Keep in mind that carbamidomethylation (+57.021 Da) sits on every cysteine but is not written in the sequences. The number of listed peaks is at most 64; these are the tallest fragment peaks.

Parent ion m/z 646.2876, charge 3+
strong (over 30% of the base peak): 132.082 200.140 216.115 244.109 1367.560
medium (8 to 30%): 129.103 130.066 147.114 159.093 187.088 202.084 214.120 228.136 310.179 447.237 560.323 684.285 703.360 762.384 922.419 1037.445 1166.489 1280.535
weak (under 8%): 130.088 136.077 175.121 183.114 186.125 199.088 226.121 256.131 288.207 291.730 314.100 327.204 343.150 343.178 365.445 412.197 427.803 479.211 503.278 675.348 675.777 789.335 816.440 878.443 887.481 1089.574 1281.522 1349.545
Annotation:
129.103: y1-H2O
130.088: y1-NH3
136.077: Imm-Y
147.114: y1
159.093: Imm-W
186.125: VN-CO internal
200.140: NI-CO internal
202.084: SN internal
214.120: VN internal
216.115: a2
228.136: NI internal
244.109: b2
310.179: y2
327.204: VNI internal
343.178: b3
447.237: y3
560.323: y4
675.348: y5
675.777: y11-NH3²⁺
684.285: y11²⁺
762.384: y6
789.335: y13-NH3²⁺
922.419: y7
1037.445: y8
1166.489: y9
1280.535: y10
1349.545: y11-H2O
1367.560: y11
Assignment: GWVNISNEDCSDLHYK
Estimated confidence: 99%
Elemental formula: C83H121N23O29S
Monoisotopic mass: 1935.8421 Da
Backbone bonds with an ion: 13 of 15
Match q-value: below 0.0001
Protein match: Proteasome subunit beta (LOC113494173, A0A7E5VIN3)
Protein's organism: Trichoplusia ni
Measured neutral mass: 1935.841 Da

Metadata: Organism of origin: Trichoplusia ni. The sample: strain: High Five cells; material: purified recombinant human UBR4/KCMF1/CALM1 complex with copurified insect proteins; extract: HisTrap affinity and size-exclusion purification. Protease for the digest: trypsin. Acquired on Orbitrap Exploris 480 with HCD.